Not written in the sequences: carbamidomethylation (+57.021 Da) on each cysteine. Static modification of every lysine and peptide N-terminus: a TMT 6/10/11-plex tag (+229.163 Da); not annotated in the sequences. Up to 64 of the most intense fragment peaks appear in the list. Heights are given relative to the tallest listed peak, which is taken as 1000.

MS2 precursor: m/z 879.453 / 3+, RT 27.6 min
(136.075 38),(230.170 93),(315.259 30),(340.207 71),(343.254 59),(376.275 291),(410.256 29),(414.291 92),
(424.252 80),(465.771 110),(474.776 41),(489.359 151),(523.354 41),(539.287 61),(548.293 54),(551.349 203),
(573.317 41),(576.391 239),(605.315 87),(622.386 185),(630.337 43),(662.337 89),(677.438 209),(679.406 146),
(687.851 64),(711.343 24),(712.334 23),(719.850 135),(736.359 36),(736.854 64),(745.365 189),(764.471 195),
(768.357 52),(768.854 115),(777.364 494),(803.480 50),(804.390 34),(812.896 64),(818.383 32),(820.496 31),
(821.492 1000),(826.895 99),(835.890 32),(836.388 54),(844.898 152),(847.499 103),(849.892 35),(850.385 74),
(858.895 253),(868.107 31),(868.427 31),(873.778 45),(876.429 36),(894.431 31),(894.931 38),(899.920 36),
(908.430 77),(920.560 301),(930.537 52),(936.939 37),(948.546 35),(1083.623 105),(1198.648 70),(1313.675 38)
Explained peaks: 136.075 is Imm-Y | 230.170 is cleaved tag | 315.259 is a1 | 340.207 is b5^2 | 343.254 is b1 | 376.275 is y1 | 414.291 is b2 | 424.252 is b7^2 | 465.771 is b8-H2O^2 | 474.776 is b8^2 | 489.359 is y2 | 523.354 is a3 | 539.287 is b9-H2O^2 | 548.293 is b9^2 | 551.349 is b3 | 576.391 is y3 | 605.315 is b10^2 | 622.386 is b4 | 662.337 is b11^2 | 677.438 is y4 | 679.406 is b5 | 711.343 is b12-NH3^2 | 719.850 is b12^2 | 764.471 is y5 | 768.357 is b13-H2O^2 | 768.854 is b13-NH3^2 | 777.364 is b13^2 | 803.480 is y6-H2O | 821.492 is y6 | 835.890 is y13-H2O^2 | 836.388 is y13-NH3^2 | 844.898 is y13^2 | 847.499 is b7 | 849.892 is b14-H2O^2 | 850.385 is b14-NH3^2 | 858.895 is b14^2 | 873.778 is parent-NH3^3 | 899.920 is b15-NH3^2 | 908.430 is b15^2 | 920.560 is y7 | 930.537 is b8-H2O | 936.939 is b16^2 | 948.546 is b8 | 1083.623 is y8 | 1198.648 is y9 | 1313.675 is y10
Putative peptide: IAHAGPATM(+15.99)NNDDYVGSTSLK (0.99)
Mods: oxidation on M9 | Formula: C107[13C]8H184N28[15N]2O38S | Monoisotopic mass: 2635.3318 Da | Explained intensity: 87% | Cleavages seen: 19 of 20 | Residues whose order the peaks leave open: P6-A7

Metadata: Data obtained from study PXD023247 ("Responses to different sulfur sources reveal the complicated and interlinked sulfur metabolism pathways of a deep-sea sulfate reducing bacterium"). Taxon: Oceanidesulfovibrio marinus. Experimental condition: run type: fraction series; strain: CS1; material: cells. Proteins were proteolysed with trypsin. The measurements used Q Exactive Plus as the mass spectrometer and HCD for fragmentation.